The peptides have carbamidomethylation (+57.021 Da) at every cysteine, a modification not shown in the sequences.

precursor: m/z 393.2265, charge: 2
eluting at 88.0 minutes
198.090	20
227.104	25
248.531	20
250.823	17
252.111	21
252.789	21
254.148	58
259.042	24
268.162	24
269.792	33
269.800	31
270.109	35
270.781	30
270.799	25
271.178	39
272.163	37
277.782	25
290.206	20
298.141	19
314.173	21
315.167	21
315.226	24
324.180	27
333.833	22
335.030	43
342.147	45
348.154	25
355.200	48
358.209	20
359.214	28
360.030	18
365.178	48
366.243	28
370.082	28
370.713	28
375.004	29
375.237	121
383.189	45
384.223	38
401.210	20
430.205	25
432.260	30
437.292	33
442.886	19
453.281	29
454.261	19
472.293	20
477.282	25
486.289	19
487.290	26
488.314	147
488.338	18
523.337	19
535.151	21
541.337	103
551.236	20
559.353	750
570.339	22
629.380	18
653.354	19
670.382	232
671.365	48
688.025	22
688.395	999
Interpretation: PEALSLR 90%
Modified residues: none | Elemental formula: C34H60N10O11 | Calculated mass: 784.4443 Da | Mass error: -7.4 ppm | Bonds covered: 4 of 6 | Taxon: Bos taurus | Termini: one end was not made by the enzyme
Peak identities:
198.090	20 [none]
227.104	25 [b2]
248.531	20 [none]
250.823	17 [none]
252.111	21 [none]
252.789	21 [none]
254.148	58 [int. ALS-H2O]
259.042	24 [none]
268.162	24 [none]
269.792	33 [none]
269.800	31 [none]
270.109	35 [none]
270.781	30 [none]
270.799	25 [none]
271.178	39 [y2-NH3]
272.163	37 [int. ALS]
277.782	25 [none]
290.206	20 [none]
298.141	19 [b3]
314.173	21 [int. EAL]
315.167	21 [none]
315.226	24 [none]
324.180	27 [none]
333.833	22 [none]
335.030	43 [none]
342.147	45 [none]
348.154	25 [none]
355.200	48 [none]
358.209	20 [y3-NH3]
359.214	28 [none]
360.030	18 [none]
365.178	48 [none]
366.243	28 [none]
370.082	28 [none]
370.713	28 [none]
375.004	29 [none]
375.237	121 [y3]
383.189	45 [none]
384.223	38 [prec-H2O^2]
401.210	20 [none]
430.205	25 [none]
432.260	30 [none]
437.292	33 [none]
442.886	19 [none]
453.281	29 [none]
454.261	19 [none]
472.293	20 [none]
477.282	25 [none]
486.289	19 [none]
487.290	26 [none]
488.314	147 [y4]
488.338	18 [none]
523.337	19 [none]
535.151	21 [none]
541.337	103 [y5-H2O]
551.236	20 [none]
559.353	750 [y5]
570.339	22 [none]
629.380	18 [none]
653.354	19 [none]
670.382	232 [y6-H2O]
671.365	48 [y6-NH3]
688.025	22 [none]
688.395	999 [y6]

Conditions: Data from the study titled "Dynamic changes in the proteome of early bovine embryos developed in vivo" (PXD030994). Sample species: Bos taurus. The proteins underwent trypsin digestion. Source instrument: timsTOF Pro.